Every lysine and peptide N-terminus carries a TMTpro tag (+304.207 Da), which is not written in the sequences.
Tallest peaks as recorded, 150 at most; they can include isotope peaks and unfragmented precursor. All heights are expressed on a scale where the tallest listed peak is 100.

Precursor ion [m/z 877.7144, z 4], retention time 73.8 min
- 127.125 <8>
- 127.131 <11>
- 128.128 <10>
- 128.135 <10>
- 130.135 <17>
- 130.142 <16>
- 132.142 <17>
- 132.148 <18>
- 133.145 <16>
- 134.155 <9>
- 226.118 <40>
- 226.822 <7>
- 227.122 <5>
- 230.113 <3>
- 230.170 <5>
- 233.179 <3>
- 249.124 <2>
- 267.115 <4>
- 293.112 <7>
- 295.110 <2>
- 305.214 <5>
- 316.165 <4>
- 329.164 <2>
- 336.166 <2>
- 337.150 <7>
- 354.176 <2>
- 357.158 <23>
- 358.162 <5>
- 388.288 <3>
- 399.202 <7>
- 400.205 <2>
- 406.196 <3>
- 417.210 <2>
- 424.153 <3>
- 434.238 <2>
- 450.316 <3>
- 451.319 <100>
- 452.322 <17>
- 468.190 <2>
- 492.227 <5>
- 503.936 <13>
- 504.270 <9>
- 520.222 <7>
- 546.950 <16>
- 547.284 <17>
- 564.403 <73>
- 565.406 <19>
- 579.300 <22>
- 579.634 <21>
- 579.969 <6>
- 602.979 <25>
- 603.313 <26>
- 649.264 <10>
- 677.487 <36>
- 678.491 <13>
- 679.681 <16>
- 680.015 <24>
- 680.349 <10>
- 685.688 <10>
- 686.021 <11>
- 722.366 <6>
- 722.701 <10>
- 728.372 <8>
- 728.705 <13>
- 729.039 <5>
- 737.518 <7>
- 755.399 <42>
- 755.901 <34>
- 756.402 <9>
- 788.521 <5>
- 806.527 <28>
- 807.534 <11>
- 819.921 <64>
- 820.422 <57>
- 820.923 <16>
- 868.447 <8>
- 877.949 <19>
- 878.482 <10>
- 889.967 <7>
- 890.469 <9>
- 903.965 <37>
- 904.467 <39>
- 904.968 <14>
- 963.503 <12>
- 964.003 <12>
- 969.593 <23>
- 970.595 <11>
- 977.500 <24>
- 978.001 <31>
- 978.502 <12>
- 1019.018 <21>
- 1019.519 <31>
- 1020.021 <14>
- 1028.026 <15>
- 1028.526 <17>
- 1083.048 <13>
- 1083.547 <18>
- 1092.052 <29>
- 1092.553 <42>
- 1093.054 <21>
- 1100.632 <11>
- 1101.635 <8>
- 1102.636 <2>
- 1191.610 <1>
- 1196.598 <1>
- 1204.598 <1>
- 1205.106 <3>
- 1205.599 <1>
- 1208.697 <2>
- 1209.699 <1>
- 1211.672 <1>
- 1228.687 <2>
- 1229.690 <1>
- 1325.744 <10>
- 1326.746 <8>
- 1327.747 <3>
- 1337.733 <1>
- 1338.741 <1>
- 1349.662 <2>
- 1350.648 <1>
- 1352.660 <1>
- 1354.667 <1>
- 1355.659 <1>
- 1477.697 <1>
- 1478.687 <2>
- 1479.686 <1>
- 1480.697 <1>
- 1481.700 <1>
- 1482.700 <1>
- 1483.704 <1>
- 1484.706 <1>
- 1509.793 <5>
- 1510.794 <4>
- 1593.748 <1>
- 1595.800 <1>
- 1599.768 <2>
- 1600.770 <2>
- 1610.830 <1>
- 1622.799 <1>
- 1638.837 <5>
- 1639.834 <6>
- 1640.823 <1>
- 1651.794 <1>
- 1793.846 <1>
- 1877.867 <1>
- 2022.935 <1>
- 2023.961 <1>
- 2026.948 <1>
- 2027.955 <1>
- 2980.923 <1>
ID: KYGHNEGDEPAFTQPQMYELIK
Estimated confidence: 0.99
Other possibilities: none in contention
Calculated monoisotopic mass: 3506.8326 Da
Backbone bonds with an ion: 17 of 21
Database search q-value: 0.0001
Protein's organism: Bdellovibrio bacteriovorus
Residues the ladder does not order: Y2-N5, G7-D8
Labelled peaks: tag reporter at 127.125; tag reporter at 127.131; tag reporter at 128.128; tag reporter at 128.135; tag reporter at 130.135; tag reporter at 130.142; tag reporter at 132.142; tag reporter at 132.148; tag reporter at 133.145; tag reporter at 134.155; internal QP at 226.118; internal QP 13C at 227.122; internal TQ at 230.113; internal FT at 249.124; internal MY-CO at 267.115; internal YE at 293.112; internal MY at 295.110; tag ion at 305.214; internal PAF at 316.165; internal QPQ at 354.176; internal PQM at 357.158; internal PQM 13C at 358.162; internal YEL at 406.196; internal PAFT at 417.210; internal MYE at 424.153; y1 at 451.319; y1 13C at 452.322; b8+++ at 503.936; b8+++ 13C at 504.270; internal PQMY at 520.222; b9+++ at 546.950; b9+++ 13C at 547.284; y2 at 564.403; y2 13C at 565.406; b10+++ at 579.300; b10+++ 13C at 579.634; b10+++ 13C2 at 579.969; b11+++ at 602.979; b11+++ 13C at 603.313; internal PQMYE at 649.264; y3 at 677.487; y3 13C at 678.491; b13+++ at 685.688; b13+++ 13C at 686.021; b14+++ at 728.372; b14+++ 13C at 728.705; b14+++ 13C2 at 729.039; b1 at 737.518; b8++ at 755.399; b8++ 13C at 755.901; b8++ 13C2 at 756.402; y4-H2O at 788.521; y4 at 806.527; y4 13C at 807.534; b9++ at 819.921; b9++ 13C at 820.422; b9++ 13C2 at 820.923; b10++ at 868.447; b11++ at 903.965; b11++ 13C at 904.467; b11++ 13C2 at 904.968; y5 at 969.593; y5 13C at 970.595; b12++ at 977.500; b12++ 13C at 978.001; b12++ 13C2 at 978.502; b13-H2O++ at 1019.018; b13-NH3++ at 1019.519; b13-NH3++ 13C at 1020.021; b13++ at 1028.026; b13++ 13C at 1028.526; b14-H2O++ at 1083.048; b14-H2O++ 13C at 1083.547; b14++ at 1092.052; b14++ 13C at 1092.553; b14++ 13C2 at 1093.054; y6 at 1100.632; y6 13C at 1101.635; y6 13C2 at 1102.636; b16++ at 1204.598; b16++ 13C at 1205.106; b16++ 13C2 at 1205.599; b5 at 1208.697; b5 13C at 1209.699; y7-NH3 at 1211.672; y7 at 1228.687; y7 13C at 1229.690; y8 at 1325.744; y8 13C at 1326.746; y8 13C2 at 1327.747; b6 at 1337.733; b6 13C at 1338.741; b8 at 1509.793; b8 13C at 1510.794; a9 at 1610.830; b9 at 1638.837; b9 13C at 1639.834; b9 13C2 at 1640.823

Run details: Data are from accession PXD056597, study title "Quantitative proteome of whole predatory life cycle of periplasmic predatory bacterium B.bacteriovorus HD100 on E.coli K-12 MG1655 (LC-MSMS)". Organism of origin: Bdellovibrio bacteriovorus HD100. Experimental condition: strain: HD100 and K-12 MG1655; material: cell pellet; genotype: wild type; medium: Ca/HEPES buffer. Digestion enzyme: trypsin. Measurements were performed with Orbitrap Fusion Lumos as the instrument.